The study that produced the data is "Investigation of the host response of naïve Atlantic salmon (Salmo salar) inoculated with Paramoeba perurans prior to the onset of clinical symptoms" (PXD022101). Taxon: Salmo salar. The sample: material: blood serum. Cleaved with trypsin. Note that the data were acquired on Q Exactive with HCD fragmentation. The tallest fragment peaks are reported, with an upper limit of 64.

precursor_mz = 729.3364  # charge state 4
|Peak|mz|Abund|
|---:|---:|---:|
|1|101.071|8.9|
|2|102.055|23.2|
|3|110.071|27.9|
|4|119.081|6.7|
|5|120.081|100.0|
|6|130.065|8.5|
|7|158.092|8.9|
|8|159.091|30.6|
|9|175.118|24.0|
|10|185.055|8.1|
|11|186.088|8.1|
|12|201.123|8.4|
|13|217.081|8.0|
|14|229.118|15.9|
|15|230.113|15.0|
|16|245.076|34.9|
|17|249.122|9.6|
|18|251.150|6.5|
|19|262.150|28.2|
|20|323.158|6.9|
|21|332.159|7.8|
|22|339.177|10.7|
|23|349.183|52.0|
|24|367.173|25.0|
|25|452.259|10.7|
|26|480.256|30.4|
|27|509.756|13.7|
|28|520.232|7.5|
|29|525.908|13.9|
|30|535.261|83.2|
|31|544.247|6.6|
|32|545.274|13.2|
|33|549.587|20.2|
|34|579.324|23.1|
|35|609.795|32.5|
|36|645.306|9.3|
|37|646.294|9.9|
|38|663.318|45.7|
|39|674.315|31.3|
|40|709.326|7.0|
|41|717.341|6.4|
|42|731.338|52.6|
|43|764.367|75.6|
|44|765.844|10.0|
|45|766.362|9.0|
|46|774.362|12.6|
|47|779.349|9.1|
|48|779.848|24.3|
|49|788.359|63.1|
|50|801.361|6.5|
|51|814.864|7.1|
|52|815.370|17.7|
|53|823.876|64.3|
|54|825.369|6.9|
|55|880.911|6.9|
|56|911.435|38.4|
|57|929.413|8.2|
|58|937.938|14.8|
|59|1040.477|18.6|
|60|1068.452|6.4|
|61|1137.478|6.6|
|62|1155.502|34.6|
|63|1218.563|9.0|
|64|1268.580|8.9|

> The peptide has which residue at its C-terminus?
Arginine, symbol R.

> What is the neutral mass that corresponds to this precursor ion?
2913.316 Da, the result of (m/z minus 1.00728) times 4.

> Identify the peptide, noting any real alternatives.
TGAHLVSTHNAEENNALDEFTQWSSR, high, 99%

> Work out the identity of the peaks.
101.071 immonium Q | 102.055 immonium E | 110.071 immonium H | 120.081 immonium F | 158.092 y(1)-NH3 | 159.091 immonium W | 175.118 y(1) | 186.088 NA internal | 201.123 LD-CO internal | 217.081 DE-CO internal | 229.118 LD internal | 230.113 b(3) | 245.076 DE internal | 249.122 FT internal | 251.150 HL internal | 262.150 y(2) | 323.158 y(5)-H2O++ | 339.177 a(4) | 349.183 y(3) | 367.173 b(4) | 452.259 a(5) | 480.256 b(5) | 509.756 b(10)++ | 525.908 b(15)+++ | 535.261 y(4) | 545.274 b(11)++ | 549.587 b(16)+++ | 579.324 b(6) | 609.795 b(12)++ | 645.306 y(5)-H2O | 646.294 y(5)-NH3 | 663.318 y(5) | 674.315 b(13)++ | 731.338 b(14)++ | 764.367 y(6) | 779.349 y(20)+++ | 779.848 b(15)-NH3++ | 788.359 b(15)++ | 815.370 b(16)-NH3++ | 823.876 b(16)++ | 911.435 y(7) | 929.413 b(18)-NH3++ | 937.938 b(18)++ | 1040.477 y(8) | 1155.502 y(9) | 1268.580 y(10)

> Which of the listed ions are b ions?
b3, b4, b5, b6, b10, b11, b12, b13, b14, b15, b16 and b18.